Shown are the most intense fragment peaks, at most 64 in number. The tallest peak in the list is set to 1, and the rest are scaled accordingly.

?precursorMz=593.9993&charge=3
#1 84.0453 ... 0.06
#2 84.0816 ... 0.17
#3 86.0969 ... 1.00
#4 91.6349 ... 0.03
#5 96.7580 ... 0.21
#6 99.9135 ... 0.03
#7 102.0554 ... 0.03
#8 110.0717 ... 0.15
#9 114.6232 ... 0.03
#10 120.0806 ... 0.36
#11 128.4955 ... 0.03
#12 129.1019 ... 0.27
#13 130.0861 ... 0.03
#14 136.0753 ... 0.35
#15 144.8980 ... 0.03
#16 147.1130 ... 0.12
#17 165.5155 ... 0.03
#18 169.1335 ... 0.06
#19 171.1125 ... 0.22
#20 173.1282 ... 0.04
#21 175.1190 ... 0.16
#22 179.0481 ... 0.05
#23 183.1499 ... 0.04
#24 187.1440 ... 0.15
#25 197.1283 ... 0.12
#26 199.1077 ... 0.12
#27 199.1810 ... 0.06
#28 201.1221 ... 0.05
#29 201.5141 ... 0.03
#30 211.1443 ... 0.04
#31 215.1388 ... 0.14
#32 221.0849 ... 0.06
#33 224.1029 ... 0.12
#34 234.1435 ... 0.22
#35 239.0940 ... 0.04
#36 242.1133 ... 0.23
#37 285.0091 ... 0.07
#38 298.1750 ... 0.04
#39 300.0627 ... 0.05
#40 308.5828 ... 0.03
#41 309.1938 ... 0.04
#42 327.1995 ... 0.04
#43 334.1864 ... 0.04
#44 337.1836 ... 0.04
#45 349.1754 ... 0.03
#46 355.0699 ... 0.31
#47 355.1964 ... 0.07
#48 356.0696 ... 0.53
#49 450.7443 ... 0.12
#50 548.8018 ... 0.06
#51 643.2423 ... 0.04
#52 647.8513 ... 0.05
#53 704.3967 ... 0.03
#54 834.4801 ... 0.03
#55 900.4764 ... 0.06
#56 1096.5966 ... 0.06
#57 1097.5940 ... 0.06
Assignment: GTTIIPTPVHLLTSDSK (probable, 90%)
Mass error: -1.0 ppm; Share of listed intensity explained: 42%; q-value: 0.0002; Source protein: protein-synthesizing GTPase (TRIADDRAFT_37737, B3RYA1); Location: 471-487; Precursor neutral mass: 1778.976 Da
Matched peaks: immonium L/I 86.0969, y1-H2O 129.1019, b3-H2O 242.1133, y2 234.1435, immonium K-NH3 84.0816, immonium H 110.0717, y1 147.1130, y8^2 450.7443, b4-H2O 355.1964, y10^2 548.8018, y10 M+1 1097.5940, y10 1096.5966, y8 900.4764, y12^2 647.8513, PVH internal 334.1864, TPV internal 298.1750, y3 349.1754, y13^2 704.3967, y1-NH3 130.0861

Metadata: The analysed material came from Trichoplax sp. H2. Recorded for this sample: material: whole animals. Digestion was done with trypsin. Acquisition: HCD on Q Exactive.